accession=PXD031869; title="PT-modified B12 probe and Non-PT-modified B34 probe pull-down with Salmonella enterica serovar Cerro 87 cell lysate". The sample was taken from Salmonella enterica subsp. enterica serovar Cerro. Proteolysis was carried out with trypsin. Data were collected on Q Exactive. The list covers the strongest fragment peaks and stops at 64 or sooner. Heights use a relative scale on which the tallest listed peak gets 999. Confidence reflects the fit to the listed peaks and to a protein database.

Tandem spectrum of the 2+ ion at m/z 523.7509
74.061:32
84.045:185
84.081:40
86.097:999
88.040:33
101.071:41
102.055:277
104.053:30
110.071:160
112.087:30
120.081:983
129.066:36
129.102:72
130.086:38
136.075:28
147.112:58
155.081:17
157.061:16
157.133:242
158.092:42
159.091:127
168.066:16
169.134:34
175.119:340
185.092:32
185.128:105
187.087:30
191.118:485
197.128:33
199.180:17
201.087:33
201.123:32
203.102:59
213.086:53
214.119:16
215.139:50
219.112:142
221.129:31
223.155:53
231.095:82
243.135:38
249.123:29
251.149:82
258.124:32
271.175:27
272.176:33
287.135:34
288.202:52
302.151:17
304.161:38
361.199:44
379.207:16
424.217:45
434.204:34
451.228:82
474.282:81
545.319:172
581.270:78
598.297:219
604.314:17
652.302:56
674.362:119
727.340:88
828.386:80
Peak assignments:
175.119: y1
304.161: y2
451.228: y3
598.297: y4
727.340: y5
828.386: y6
219.112: b2
158.092: y1-NH3
287.135: y2-NH3
434.204: y3-NH3
581.270: y4-NH3
302.151: b3-H2O
191.118: a2
203.102: int. TE-CO
213.086: int. TE-H2O
221.129: int. FT-CO
231.095: int. TE
249.123: int. FT
74.061: imm. T
84.045: imm. E-H2O
102.055: imm. E
112.087: imm. R-NH3
120.081: imm. F
Rank 1: AFTEFFER
Reliability: 0.99
Monoisotopic mass: 1045.4869 Da | Error: +0.3 ppm | Matched intensity: 52% | Backbone bonds with an ion: 6 of 7 | Order not fixed by the main ion series: A1-F2